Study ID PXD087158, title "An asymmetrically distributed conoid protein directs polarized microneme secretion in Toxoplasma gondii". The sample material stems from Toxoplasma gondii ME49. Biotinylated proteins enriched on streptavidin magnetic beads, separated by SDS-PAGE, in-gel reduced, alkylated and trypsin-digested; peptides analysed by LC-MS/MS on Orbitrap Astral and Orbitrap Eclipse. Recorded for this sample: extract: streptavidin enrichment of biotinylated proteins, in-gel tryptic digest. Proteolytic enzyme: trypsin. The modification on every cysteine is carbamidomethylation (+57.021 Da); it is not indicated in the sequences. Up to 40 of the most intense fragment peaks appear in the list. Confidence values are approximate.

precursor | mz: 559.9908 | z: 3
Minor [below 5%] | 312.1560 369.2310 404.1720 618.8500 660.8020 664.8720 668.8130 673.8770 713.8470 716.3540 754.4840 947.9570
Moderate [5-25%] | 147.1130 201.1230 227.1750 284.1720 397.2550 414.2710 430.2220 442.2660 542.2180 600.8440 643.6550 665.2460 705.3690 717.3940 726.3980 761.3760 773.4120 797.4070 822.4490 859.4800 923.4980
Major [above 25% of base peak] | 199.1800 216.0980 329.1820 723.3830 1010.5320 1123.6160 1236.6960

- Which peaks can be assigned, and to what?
  a2	199.18
y8	1010.53
int ISQ	329.18
int SQ	216.10
y5	723.38
y9	1123.62
y10	1236.70
y12++	726.40
b2	227.18
y7	923.50
y2	284.17
y6	822.45
y1	147.11
y3	397.26
b4	442.27
a4	414.27
y12-H2O++	717.39
int IS	201.12
y11-H2O++	673.88
y10++	618.85

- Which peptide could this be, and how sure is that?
  * IISQLLSTVYYLHK - 99%

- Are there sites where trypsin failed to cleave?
  Missed sites: 0.

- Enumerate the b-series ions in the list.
  b2 and b4.

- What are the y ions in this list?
  y1, y2, y3, y5, y6, y7, y8, y9, y10 and y12.

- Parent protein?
  non-specific serine/threonine protein kinase (TGRH88_047930, A0A7J6K188), residues 1635 to 1648.